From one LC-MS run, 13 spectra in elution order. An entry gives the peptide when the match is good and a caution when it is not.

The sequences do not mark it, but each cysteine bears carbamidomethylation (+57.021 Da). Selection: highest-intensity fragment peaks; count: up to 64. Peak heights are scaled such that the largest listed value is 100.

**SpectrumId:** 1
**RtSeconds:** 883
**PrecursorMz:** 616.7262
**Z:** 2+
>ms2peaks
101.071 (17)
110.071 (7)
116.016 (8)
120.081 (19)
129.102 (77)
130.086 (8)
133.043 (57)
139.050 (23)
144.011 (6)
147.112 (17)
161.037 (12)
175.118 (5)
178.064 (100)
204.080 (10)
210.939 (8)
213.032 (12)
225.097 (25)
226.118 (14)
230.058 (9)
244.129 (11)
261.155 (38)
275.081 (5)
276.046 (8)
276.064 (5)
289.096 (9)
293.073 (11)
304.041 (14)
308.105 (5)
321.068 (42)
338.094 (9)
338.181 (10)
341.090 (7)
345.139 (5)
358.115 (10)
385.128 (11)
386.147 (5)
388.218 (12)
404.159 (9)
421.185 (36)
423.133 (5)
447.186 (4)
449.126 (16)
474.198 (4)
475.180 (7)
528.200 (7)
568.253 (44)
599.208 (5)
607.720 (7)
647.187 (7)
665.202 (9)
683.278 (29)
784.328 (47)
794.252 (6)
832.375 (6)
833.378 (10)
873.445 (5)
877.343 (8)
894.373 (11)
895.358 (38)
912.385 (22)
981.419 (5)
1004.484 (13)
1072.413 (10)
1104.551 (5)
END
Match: CCQTDFCNK
Confidence: moderate
Peak labels: {"147.11": "y1", "261.16": "y2", "421.19": "y3", "568.25": "y4", "683.28": "y5", "784.33": "y6", "912.39": "y7", "1072.41": "y8", "321.07": "b2", "449.13": "b3", "665.20": "b5", "129.10": "y1-H2O", "130.09": "y1-NH3", "244.13": "y2-NH3", "404.16": "y3-NH3", "894.37": "y7-H2O", "895.36": "y7-NH3", "528.20": "y8-NH3 2+", "647.19": "b5-H2O", "794.25": "b6-H2O", "133.04": "a1", "293.07": "a2", "607.72": "precursor-H2O 2+", "275.08": "int CN", "289.10": "int CQ", "308.11": "int FC", "345.14": "int QTD", "423.13": "int DFC", "101.07": "immonium Q", "120.08": "immonium F"}

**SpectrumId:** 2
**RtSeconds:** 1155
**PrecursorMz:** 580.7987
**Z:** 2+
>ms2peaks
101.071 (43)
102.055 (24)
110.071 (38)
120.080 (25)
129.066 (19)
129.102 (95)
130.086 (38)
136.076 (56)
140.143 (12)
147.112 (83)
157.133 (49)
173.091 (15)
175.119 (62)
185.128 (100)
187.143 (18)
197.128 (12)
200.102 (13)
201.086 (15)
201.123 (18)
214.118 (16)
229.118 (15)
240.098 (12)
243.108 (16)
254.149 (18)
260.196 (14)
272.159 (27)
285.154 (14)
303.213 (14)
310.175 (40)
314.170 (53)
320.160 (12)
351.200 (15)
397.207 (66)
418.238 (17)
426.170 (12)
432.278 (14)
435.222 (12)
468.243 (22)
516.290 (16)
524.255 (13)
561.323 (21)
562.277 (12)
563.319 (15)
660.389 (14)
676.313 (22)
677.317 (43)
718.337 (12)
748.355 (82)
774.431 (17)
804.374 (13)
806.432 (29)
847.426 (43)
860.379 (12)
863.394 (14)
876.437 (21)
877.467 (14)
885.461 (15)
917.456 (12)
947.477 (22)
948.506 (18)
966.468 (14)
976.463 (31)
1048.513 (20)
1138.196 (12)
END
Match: LAEVASGDDRK
Confidence: very high
Bonds covered: 8 of 10
Peak labels: {"147.11": "y1", "303.21": "y2", "418.24": "y3", "677.32": "y6", "748.36": "y7", "847.43": "y8", "976.46": "y9", "524.26": "y10 2+", "185.13": "b2", "314.17": "b3", "129.10": "y1-H2O", "130.09": "y1-NH3", "157.13": "a2", "102.06": "immonium E"}

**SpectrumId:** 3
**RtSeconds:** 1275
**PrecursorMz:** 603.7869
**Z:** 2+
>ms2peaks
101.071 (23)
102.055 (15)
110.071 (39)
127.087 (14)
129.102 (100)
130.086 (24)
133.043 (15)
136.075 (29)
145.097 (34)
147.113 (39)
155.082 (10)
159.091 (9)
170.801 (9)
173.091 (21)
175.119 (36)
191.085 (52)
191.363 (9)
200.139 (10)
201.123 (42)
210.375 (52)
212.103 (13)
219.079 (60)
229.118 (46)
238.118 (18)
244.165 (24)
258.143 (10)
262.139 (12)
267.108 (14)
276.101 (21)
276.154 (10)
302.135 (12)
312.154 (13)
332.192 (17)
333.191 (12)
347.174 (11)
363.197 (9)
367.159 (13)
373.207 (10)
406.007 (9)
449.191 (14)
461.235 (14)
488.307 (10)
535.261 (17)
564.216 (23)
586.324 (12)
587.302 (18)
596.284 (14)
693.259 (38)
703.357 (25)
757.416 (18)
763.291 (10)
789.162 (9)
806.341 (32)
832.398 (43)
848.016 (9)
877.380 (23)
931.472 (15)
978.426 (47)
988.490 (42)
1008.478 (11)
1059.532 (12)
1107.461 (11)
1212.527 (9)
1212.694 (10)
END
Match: no reliable match

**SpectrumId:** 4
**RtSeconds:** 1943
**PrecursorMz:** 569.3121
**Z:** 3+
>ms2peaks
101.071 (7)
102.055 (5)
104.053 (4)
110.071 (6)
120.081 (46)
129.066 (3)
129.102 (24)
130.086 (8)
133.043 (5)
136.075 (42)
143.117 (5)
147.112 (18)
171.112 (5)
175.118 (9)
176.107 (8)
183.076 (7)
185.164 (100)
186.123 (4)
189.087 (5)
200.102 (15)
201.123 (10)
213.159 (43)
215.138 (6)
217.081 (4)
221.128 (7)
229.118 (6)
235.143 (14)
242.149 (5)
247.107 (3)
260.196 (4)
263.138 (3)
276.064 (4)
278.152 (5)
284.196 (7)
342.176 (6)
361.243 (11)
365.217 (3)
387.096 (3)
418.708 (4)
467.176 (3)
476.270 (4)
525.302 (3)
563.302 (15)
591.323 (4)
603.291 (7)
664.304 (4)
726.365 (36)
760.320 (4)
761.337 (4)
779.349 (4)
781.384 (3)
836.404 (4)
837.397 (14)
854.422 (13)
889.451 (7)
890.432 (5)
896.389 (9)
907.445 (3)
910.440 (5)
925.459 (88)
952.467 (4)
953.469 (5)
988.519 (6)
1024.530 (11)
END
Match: YVNVQLVGTKPACGAK via the M+1 peak
Confidence: low
Peak labels: {"147.11": "y1", "603.29": "y6", "889.45": "y9", "988.52": "y10", "263.14": "b2", "129.10": "y1-H2O", "130.09": "y1-NH3", "201.12": "y2-NH3", "235.14": "a2", "563.30": "precursor-NH3 3+", "101.07": "immonium Q", "133.04": "immonium C(cam)", "136.08": "immonium Y"}

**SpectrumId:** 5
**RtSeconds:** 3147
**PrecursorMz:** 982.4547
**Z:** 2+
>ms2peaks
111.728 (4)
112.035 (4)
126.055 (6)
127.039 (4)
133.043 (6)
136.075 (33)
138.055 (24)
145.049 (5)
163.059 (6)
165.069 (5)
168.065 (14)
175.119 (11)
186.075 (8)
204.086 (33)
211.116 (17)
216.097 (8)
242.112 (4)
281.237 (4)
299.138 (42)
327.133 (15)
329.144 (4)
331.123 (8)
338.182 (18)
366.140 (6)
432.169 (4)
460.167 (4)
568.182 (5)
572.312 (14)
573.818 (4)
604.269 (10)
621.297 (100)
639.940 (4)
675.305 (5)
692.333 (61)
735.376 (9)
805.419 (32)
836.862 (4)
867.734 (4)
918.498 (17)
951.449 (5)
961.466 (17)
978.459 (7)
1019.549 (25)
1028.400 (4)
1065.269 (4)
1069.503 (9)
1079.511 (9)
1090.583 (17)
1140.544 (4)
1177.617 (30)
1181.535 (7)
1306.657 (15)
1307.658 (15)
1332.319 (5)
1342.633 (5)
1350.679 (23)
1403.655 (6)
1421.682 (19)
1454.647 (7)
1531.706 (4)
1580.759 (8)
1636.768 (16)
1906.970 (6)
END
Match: YYSQDESATLLAPGEYR via the M+1 peak
Confidence: very high
Bonds covered: 12 of 16
Peak labels: {"175.12": "y1", "338.18": "y2", "621.30": "y5", "692.33": "y6", "805.42": "y7", "918.50": "y8", "1019.55": "y9", "1090.58": "y10", "1177.62": "y11", "1306.66": "y12", "1421.68": "y13", "1636.77": "y15", "327.13": "b2", "604.27": "y5-NH3", "675.31": "y6-NH3", "299.14": "a2", "216.10": "int SQ", "331.12": "int SQD", "460.17": "int SQDE", "136.08": "immonium Y", "1307.66": "y12 M+1"}

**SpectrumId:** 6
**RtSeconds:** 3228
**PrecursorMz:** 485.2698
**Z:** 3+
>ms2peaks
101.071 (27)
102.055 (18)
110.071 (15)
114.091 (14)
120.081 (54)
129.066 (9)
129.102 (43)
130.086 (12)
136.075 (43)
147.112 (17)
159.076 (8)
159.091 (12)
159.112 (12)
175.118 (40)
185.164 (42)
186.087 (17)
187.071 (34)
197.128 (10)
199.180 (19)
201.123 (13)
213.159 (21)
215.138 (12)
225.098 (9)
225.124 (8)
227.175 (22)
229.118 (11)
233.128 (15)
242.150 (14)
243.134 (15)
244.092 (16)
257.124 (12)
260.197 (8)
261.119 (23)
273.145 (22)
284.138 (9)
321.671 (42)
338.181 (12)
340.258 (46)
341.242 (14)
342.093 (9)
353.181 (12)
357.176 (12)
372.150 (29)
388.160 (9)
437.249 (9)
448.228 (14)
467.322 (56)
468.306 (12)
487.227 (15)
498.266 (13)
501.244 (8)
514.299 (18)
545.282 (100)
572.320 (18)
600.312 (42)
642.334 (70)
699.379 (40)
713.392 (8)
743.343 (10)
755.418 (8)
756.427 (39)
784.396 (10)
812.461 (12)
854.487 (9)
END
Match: VYSHLVIPPWSR
Confidence: very high
Bonds covered: 7 of 11
Peak labels: {"175.12": "y1", "448.23": "y3", "545.28": "y4", "273.15": "y4 2+", "642.33": "y5", "321.67": "y5 2+", "755.42": "y6", "854.49": "y7", "487.23": "b4", "600.31": "b5", "699.38": "b6", "812.46": "b7", "572.32": "a5", "338.18": "int SHL", "388.16": "int YSH", "437.25": "int SHLV", "501.24": "int YSHL", "110.07": "immonium H", "136.08": "immonium Y", "159.09": "immonium W"}

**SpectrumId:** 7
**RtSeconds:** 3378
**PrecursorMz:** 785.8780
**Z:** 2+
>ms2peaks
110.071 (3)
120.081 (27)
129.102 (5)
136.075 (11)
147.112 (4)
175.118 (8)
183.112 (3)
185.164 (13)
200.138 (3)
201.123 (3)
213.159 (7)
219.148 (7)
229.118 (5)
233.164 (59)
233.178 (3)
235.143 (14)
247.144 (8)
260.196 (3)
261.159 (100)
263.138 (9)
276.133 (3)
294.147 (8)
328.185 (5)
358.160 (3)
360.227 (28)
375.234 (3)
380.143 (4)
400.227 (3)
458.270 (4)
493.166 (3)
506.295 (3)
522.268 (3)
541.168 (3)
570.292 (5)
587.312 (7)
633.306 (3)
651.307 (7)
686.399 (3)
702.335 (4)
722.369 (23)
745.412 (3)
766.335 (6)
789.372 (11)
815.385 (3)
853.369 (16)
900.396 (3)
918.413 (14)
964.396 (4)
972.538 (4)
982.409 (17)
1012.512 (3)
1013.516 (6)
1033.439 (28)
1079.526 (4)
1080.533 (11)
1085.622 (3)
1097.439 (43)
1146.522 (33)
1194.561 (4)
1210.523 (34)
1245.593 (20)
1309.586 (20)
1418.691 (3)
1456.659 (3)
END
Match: IFVLDESDEM(+15.99)LSR via the M+1 peak
Confidence: very high
Bonds covered: 11 of 12
Peak labels: {"175.12": "y1", "375.23": "y3", "522.27": "y4", "651.31": "y5", "766.34": "y6", "853.37": "y7", "982.41": "y8", "1097.44": "y9", "1210.52": "y10", "1309.59": "y11", "1456.66": "y12", "261.16": "b2", "360.23": "b3", "458.27": "y4-CH4SO", "587.31": "y5-CH4SO", "633.31": "y5-H2O", "702.34": "y6-CH4SO", "789.37": "y7-CH4SO", "918.41": "y8-CH4SO", "964.40": "y8-H2O", "1033.44": "y9-CH4SO", "1146.52": "y10-CH4SO", "1245.59": "y11-CH4SO", "233.16": "a2", "183.11": "int LS-H2O", "185.16": "int VL-CO", "201.12": "int LS", "213.16": "int VL", "219.15": "int FV-CO", "229.12": "int LD", "247.14": "int FV", "328.19": "int VLD", "358.16": "int LDE", "120.08": "immonium F"}

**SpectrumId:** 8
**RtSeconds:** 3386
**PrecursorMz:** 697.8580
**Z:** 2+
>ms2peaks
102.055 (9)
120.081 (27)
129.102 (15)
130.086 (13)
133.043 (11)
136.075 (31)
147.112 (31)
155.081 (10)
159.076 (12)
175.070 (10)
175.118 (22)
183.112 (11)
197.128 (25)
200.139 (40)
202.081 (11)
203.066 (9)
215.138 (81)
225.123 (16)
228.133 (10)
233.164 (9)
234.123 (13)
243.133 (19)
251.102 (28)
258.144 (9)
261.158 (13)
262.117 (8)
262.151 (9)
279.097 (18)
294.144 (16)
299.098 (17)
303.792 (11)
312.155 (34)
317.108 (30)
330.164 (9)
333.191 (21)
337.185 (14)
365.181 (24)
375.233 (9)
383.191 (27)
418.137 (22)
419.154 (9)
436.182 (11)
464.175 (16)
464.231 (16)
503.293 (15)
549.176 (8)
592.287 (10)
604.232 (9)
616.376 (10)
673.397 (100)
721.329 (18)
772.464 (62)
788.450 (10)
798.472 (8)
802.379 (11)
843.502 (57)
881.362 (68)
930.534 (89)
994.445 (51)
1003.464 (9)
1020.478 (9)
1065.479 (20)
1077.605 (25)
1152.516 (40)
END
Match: DSNFSAVGLQLSR via the M+1 peak
Confidence: very high
Bonds covered: 11 of 12
Peak labels: {"175.12": "y1", "262.15": "y2", "375.23": "y3", "503.29": "y4", "616.38": "y5", "673.40": "y6", "772.46": "y7", "843.50": "y8", "930.53": "y9", "1077.61": "y10", "203.07": "b2", "317.11": "b3", "464.18": "b4", "299.10": "b3-H2O", "604.23": "b6-H2O", "175.07": "a2", "436.18": "a4", "228.13": "int AVG", "258.14": "int SAV", "120.08": "immonium F"}

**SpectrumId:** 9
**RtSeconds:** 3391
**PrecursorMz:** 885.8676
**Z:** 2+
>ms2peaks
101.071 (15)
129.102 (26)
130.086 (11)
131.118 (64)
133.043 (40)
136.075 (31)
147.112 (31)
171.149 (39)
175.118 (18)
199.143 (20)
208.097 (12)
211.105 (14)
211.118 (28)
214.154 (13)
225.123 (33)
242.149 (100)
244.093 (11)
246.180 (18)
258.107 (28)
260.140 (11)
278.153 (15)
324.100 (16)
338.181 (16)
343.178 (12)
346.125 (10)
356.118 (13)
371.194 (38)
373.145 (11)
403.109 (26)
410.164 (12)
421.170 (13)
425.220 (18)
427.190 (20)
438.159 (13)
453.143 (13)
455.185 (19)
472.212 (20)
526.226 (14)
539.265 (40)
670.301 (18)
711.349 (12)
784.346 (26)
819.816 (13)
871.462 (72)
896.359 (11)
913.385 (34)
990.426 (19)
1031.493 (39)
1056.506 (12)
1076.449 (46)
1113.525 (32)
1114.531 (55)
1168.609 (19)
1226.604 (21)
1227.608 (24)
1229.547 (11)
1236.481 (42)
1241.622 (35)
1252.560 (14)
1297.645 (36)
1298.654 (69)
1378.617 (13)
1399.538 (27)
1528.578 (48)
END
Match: IQEYCYENMNFMK via the M+1 peak
Confidence: very high
Bonds covered: 11 of 12
Peak labels: {"147.11": "y1", "278.15": "y2", "425.22": "y3", "539.27": "y4", "670.30": "y5", "784.35": "y6", "913.39": "y7", "1076.45": "y8", "1236.48": "y9", "1399.54": "y10", "1528.58": "y11", "242.15": "b2", "371.19": "b3", "129.10": "y1-H2O", "130.09": "y1-NH3", "260.14": "y2-H2O", "896.36": "y7-NH3", "819.82": "y12-H2O 2+", "225.12": "b2-NH3", "214.15": "a2", "421.17": "int QEY", "453.14": "int EYC", "101.07": "immonium Q", "133.04": "immonium C(cam)", "136.08": "immonium Y"}

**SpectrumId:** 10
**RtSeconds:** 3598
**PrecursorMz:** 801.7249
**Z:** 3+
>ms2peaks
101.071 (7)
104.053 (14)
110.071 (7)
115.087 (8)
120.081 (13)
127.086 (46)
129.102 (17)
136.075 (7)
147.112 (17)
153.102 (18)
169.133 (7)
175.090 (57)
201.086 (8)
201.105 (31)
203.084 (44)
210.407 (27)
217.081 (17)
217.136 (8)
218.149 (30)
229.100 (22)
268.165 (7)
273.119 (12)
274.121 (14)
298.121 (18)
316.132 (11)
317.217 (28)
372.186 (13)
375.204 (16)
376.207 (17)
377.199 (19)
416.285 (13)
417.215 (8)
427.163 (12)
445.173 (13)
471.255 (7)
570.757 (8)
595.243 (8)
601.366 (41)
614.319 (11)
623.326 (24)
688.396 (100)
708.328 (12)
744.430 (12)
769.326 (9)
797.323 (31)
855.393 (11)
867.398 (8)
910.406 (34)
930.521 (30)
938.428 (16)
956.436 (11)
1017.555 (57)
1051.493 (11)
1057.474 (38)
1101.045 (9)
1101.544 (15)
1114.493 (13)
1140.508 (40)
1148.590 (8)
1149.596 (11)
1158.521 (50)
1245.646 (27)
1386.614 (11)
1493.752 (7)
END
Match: AMAEE(+14.02)QHVFTPMSELSGQVVAK
Confidence: very low
Alternatives: AMAE(+14.02)EQHVFTPMSELSGQVVAK - very low
The doubt is over which residue is modified.
Peak labels under the best match: {"147.11": "y1", "218.15": "y2", "317.22": "y3", "416.29": "y4", "601.37": "y6", "688.40": "y7", "930.52": "y9", "1017.56": "y10", "1148.59": "y11", "1245.65": "y12", "623.33": "y12 2+", "1493.75": "y14", "1101.05": "y20 2+", "203.08": "b2", "274.12": "b3", "910.41": "b8", "1057.47": "b9", "1158.52": "b10", "1386.61": "b12", "129.10": "y1-H2O", "614.32": "y12-H2O 2+", "1140.51": "b10-H2O", "570.76": "b10-H2O 2+", "175.09": "a2", "201.09": "int AE", "201.11": "int PM-CO", "217.08": "int SE", "229.10": "int PM", "273.12": "int SGQ", "298.12": "int PMS-H2O", "316.13": "int PMS", "372.19": "int SGQV", "445.17": "int PMSE", "101.07": "immonium Q", "104.05": "immonium M", "110.07": "immonium H", "120.08": "immonium F", "1101.54": "y20 2+ M+1", "1149.60": "y11 M+1"}

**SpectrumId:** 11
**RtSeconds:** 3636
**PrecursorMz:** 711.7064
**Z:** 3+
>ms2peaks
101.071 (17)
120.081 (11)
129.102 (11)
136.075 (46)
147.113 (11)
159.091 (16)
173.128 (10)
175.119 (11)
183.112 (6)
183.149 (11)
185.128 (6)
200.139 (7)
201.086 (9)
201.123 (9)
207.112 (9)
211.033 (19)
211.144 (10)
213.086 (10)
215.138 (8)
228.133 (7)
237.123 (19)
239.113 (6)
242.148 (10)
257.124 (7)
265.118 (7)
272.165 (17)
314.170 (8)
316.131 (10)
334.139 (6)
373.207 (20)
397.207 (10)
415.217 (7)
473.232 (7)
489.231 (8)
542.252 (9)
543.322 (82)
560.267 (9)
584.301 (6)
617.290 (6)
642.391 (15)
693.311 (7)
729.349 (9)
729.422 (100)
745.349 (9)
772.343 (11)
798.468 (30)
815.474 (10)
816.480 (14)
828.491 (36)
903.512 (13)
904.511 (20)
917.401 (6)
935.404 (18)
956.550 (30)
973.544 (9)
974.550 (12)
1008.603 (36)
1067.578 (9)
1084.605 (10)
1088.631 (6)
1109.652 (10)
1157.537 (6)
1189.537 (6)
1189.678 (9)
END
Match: LSSGGASPDYLQQVSVPIASR via the M+1 peak
Confidence: very high
Bonds covered: 12 of 20
Peak labels: {"175.12": "y1", "543.32": "y5", "272.17": "y5 2+", "642.39": "y6", "729.42": "y7", "828.49": "y8", "956.55": "y9", "1084.61": "y10", "201.12": "b2", "473.23": "b6", "560.27": "b7", "772.34": "b9", "935.40": "b10", "1067.58": "y10-NH3", "183.11": "b2-H2O", "542.25": "b7-H2O", "917.40": "b10-H2O", "173.13": "a2", "183.15": "int PI-CO", "185.13": "int IA", "200.14": "int QV-CO", "211.14": "int PI", "213.09": "int PD", "228.13": "int QV", "242.15": "int LQ", "257.12": "int QQ", "489.23": "int PDYL", "617.29": "int PDYLQ", "745.35": "int PDYLQQ", "101.07": "immonium Q", "136.08": "immonium Y"}

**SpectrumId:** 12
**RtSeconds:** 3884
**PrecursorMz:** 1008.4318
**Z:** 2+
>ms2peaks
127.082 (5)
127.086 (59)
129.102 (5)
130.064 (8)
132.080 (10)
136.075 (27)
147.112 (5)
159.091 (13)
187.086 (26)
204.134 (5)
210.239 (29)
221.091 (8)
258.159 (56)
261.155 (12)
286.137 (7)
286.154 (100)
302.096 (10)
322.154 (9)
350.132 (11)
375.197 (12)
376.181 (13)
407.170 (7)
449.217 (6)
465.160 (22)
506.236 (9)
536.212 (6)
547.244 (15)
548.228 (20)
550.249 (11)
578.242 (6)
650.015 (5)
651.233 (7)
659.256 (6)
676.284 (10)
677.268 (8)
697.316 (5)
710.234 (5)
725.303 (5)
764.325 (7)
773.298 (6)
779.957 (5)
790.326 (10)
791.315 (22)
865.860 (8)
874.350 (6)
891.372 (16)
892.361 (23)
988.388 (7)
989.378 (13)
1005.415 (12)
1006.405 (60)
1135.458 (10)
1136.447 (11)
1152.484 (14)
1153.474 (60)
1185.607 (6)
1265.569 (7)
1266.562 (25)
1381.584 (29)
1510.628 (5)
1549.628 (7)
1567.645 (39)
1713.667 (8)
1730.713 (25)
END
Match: VWYGEDLFNTNEGDN(+0.98)GGK
Confidence: high
Alternatives: VWYGEDLFNTN(+0.98)EGDNGGK - very low
The doubt is over which residue is modified.
Bonds covered: 15 of 17
Peak labels under the best match: {"147.11": "y1", "204.13": "y2", "261.16": "y3", "376.18": "y4", "548.23": "y6", "677.27": "y7", "791.32": "y8", "892.36": "y9", "1006.41": "y10", "1153.47": "y11", "1266.56": "y12", "1381.58": "y13", "1510.63": "y14", "1567.65": "y15", "1730.71": "y16", "865.86": "y16 2+", "286.15": "b2", "449.22": "b3", "506.24": "b4", "129.10": "y1-H2O", "659.26": "y7-H2O", "773.30": "y8-H2O", "874.35": "y9-H2O", "988.39": "y10-H2O", "989.38": "y10-NH3", "1135.46": "y11-H2O", "1136.45": "y11-NH3", "1549.63": "y15-H2O", "1713.67": "y16-NH3", "258.16": "a2", "221.09": "int YG", "302.10": "int GED", "350.13": "int YGE", "407.17": "int WYG", "465.16": "int YGED", "536.21": "int WYGE", "136.08": "immonium Y", "159.09": "immonium W"}

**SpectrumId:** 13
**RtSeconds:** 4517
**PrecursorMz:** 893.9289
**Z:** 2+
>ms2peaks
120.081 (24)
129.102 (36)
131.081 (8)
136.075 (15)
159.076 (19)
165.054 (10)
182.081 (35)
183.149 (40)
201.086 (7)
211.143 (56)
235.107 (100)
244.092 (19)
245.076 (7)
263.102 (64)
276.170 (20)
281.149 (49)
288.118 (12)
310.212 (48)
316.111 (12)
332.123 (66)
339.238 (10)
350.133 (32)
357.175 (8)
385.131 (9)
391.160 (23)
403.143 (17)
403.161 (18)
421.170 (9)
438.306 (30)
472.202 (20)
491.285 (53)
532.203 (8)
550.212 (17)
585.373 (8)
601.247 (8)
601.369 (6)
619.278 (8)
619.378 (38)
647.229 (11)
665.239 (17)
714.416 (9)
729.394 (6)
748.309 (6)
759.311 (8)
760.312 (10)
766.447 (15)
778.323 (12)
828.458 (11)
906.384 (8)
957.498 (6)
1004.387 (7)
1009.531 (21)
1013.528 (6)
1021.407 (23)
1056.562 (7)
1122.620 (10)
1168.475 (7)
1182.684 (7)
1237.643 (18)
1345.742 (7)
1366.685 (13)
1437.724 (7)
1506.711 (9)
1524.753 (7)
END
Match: DFSAEDLNEFKPIVY
Confidence: very high
Bonds covered: 11 of 14
Peak labels: {"182.08": "y1", "281.15": "y2", "491.29": "y4", "619.38": "y5", "766.45": "y6", "1009.53": "y8", "1122.62": "y9", "1237.64": "y10", "1366.69": "y11", "1437.72": "y12", "1524.75": "y13", "263.10": "b2", "350.13": "b3", "421.17": "b4", "550.21": "b5", "665.24": "b6", "778.32": "b7", "1021.41": "b9", "1168.48": "b10", "1506.71": "b13", "332.12": "b3-H2O", "403.16": "b4-H2O", "532.20": "b5-H2O", "647.23": "b6-H2O", "760.31": "b7-H2O", "1004.39": "b9-NH3", "235.11": "a2", "131.08": "int SA-CO", "159.08": "int SA", "183.15": "int PI-CO", "201.09": "int AE", "211.14": "int PI", "244.09": "int NE", "245.08": "int ED", "276.17": "int FK", "288.12": "int SAE", "310.21": "int PIV", "316.11": "int AED", "339.24": "int KPI", "357.18": "int LNE", "391.16": "int NEF", "403.14": "int SAED", "438.31": "int KPIV", "472.20": "int EDLN", "120.08": "immonium F", "136.08": "immonium Y"}

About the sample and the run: The specimen is from Actinia fragacea. Proteome survey of the sea anemone Actinia fragacea, comparing the venomous nematocyst extract with four tissues (acrorhagi, tentacles, mesenteric filaments, column) and mucus secretion. Nematocysts were isolated from pooled tentacles of specimen batches, and tissues and mucus were dissected from three specimens, to catalogue toxins, antimicrobial peptides and other bioactive proteins. Sample details: material: nematocysts; extract: SDT buffer protein extract, trypsin digest. Proteolytic enzyme: trypsin. The mass spectrometer used for acquisition was Q Exactive HF.